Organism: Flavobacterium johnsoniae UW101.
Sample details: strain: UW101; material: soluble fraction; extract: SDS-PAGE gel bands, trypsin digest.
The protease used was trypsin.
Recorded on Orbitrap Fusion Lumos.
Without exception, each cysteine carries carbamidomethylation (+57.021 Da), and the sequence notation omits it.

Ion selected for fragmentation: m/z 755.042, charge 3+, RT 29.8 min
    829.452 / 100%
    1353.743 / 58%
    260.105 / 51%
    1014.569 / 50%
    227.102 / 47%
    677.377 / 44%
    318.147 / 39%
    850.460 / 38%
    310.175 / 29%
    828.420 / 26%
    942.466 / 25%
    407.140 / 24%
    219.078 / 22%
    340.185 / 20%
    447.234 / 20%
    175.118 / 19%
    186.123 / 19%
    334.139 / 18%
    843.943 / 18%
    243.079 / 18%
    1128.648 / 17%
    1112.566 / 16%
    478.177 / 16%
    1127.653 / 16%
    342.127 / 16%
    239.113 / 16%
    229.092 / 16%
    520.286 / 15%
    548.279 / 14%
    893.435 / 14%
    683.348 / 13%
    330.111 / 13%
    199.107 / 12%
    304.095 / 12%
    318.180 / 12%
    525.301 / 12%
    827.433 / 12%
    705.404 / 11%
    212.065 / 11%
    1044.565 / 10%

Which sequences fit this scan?
MQM[Oxidation]AVFADPEIGKPAITHYK
Confidence: high

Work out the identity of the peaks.
y7 829.452
y12 1353.743
b2 260.105
y9 1014.569
int PE 227.102
y12²⁺ 677.377
int M[Oxidation]AV 318.147
y2 310.175
b3 407.140
int M[Oxidation]A 219.078
int PEI 340.185
y3 447.234
int GK 186.123
int FAD 334.139
y15²⁺ 843.943
b2-NH3 243.079
y10+i 1128.648
b4 478.177
y10 1127.653
int DPE 342.127
int TH 239.113
int PAITH 520.286
y4 548.279
int PAITHY 683.348
int PE-CO 199.107
int AVF 318.180
int PEIGK 525.301

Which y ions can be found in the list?
y2, y3, y4, y7, y9, y10, y12 and y15.